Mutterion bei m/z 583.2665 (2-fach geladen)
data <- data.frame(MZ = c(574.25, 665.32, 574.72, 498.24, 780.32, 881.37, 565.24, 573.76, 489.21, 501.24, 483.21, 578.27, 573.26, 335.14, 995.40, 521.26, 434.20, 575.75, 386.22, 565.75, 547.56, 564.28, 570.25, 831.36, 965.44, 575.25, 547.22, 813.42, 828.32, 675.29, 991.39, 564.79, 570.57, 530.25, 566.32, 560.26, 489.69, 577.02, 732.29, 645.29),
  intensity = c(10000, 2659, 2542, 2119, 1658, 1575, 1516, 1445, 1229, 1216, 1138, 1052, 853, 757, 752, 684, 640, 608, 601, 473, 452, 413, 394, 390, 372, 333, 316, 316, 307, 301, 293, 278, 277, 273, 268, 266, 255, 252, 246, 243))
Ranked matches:
- GLNTDSGSVC(+57.02)R | 0.99
Calculated mass: 1164.5193 Da; Error: -0.8 ppm; Cleavages seen: 9 of 10; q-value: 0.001; Measured neutral mass: 1164.518 Da; Order taken from the database: G1-L2
Ion assignments:
- y2, 335.14
- b4, 386.22
- y3, 434.20
- b5-18, 483.21
- y9-18^2+, 489.21
- y9^2+, 498.24
- b5, 501.24
- y4, 521.26
- b6-18, 570.25
- precursor-18^2+, 574.25
- y5, 578.27
- b7, 645.29
- y6, 665.32
- b8, 732.29
- y7, 780.32
- b9-18, 813.42
- b9, 831.36
- y8, 881.37
- b10, 991.39
- y9, 995.40

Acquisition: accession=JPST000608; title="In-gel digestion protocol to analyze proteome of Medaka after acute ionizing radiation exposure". Protein digestion was performed with trypsin. Fragments were measured at unit resolution, so match them within 0.5 m/z.